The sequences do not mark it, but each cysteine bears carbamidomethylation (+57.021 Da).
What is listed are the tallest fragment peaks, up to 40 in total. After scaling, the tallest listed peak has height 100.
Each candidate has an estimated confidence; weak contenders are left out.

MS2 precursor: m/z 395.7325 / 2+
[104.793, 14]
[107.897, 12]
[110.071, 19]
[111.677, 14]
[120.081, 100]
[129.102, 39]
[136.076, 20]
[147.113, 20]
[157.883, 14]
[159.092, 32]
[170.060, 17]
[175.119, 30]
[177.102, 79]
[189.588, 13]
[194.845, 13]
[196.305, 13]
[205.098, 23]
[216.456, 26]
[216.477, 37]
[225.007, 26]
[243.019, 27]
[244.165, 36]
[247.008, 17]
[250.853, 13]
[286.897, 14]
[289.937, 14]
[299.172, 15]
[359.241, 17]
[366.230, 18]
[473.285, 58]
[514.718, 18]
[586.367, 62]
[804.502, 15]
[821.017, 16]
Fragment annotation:
175.119 y1 +R
359.241 y3 +LA
473.285 y4 +N
586.367 y5 +L
205.098 b2 +GF
177.102 a2
299.172 int(NLA)
120.081 imm F
Candidate: GFLNLAR (95%)
Modifications: none; Calculated mass: 789.4497 Da; Share of listed intensity explained: 43%; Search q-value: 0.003

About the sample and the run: Proteins were cut into peptides with trypsin. Instrument and fragmentation method: Q Exactive HF, HCD.